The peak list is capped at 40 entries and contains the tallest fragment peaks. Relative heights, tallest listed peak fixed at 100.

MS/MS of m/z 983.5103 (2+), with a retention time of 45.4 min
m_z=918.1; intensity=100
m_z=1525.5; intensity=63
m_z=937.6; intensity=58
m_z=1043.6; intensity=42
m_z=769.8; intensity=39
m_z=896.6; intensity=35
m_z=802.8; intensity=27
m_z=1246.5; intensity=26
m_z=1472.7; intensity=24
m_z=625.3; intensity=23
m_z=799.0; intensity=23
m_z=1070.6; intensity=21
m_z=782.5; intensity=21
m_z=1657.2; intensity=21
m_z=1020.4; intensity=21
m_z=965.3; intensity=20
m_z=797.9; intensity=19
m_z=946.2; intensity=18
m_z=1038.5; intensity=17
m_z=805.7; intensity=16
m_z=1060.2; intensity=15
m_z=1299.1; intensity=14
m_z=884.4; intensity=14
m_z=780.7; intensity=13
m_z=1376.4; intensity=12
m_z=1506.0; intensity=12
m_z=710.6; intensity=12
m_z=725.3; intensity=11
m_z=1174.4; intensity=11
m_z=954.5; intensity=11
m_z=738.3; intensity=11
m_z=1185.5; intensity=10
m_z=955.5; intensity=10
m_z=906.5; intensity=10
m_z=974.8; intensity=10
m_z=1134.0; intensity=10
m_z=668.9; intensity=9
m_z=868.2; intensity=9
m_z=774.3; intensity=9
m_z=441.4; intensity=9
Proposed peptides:
#1 SIEEIGYYDPTKEPIVL | very high, 99%
Mods: none
Chemical formula: C91H140N18O30
Matched intensity: 38%
Cleavages seen: 4 of 16
Source protein: Small ribosomal subunit protein bS16 (rpsP, A0A136WEW1)
Organism: Anaerotignum neopropionicum
Precursor neutral mass: 1965.006 Da
Specificity: one end was not made by the enzyme
Residues whose order the peaks leave open: S1-Y7, Y8-D9, P10-E13, P14-V16
Fragment annotation:
m_z=918.1; intensity=100; assignment=b16++
m_z=1525.5; intensity=63; assignment=b13
m_z=937.6; intensity=58; assignment=b8-H2O
m_z=1043.6; intensity=42; assignment=unknown
m_z=769.8; intensity=39; assignment=unknown
m_z=896.6; intensity=35; assignment=y8
m_z=802.8; intensity=27; assignment=unknown
m_z=1246.5; intensity=26; assignment=unknown
m_z=1472.7; intensity=24; assignment=unknown
m_z=625.3; intensity=23; assignment=unknown
m_z=799.0; intensity=23; assignment=unknown
m_z=1070.6; intensity=21; assignment=b9
m_z=782.5; intensity=21; assignment=y7-NH3
m_z=1657.2; intensity=21; assignment=unknown
m_z=1020.4; intensity=21; assignment=unknown
m_z=965.3; intensity=20; assignment=unknown
m_z=797.9; intensity=19; assignment=unknown
m_z=946.2; intensity=18; assignment=unknown
m_z=1038.5; intensity=17; assignment=unknown
m_z=805.7; intensity=16; assignment=unknown
m_z=1060.2; intensity=15; assignment=unknown
m_z=1299.1; intensity=14; assignment=unknown
m_z=884.4; intensity=14; assignment=unknown
m_z=780.7; intensity=13; assignment=unknown
m_z=1376.4; intensity=12; assignment=unknown
m_z=1506.0; intensity=12; assignment=unknown
m_z=710.6; intensity=12; assignment=unknown
m_z=725.3; intensity=11; assignment=unknown
m_z=1174.4; intensity=11; assignment=y10
m_z=954.5; intensity=11; assignment=unknown
m_z=738.3; intensity=11; assignment=unknown
m_z=1185.5; intensity=10; assignment=unknown
m_z=955.5; intensity=10; assignment=unknown
m_z=906.5; intensity=10; assignment=unknown
m_z=974.8; intensity=10; assignment=unknown
m_z=1134.0; intensity=10; assignment=unknown
m_z=668.9; intensity=9; assignment=unknown
m_z=868.2; intensity=9; assignment=unknown
m_z=774.3; intensity=9; assignment=b7-H2O
m_z=441.4; intensity=9; assignment=y4

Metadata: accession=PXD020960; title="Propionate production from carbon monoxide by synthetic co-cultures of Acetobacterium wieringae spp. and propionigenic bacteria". Species listed for the study: Acetobacterium wieringae and Anaerotignum neopropionicum DSM 3847. The sample: strain: Acetobacterium wieringae strain JM + Anaerotignum neopropionicum DSM 3847; material: cell pellet; treatment: carbon monoxide with 20 mM acetate; medium: basal medium with 1 mM formate, 0.1 g/L yeast extract, 20 mM acetate, CO/N2/CO2 (50:30:20) headspace; time: day 15; extract: SDS lysate, in-gel trypsin digest; fraction: gel slice 4. Proteolytic enzyme: trypsin. Spectra from LTQ Orbitrap, fragmentation method CID. Low-resolution MS/MS; allow 0.5 m/z on fragment masses.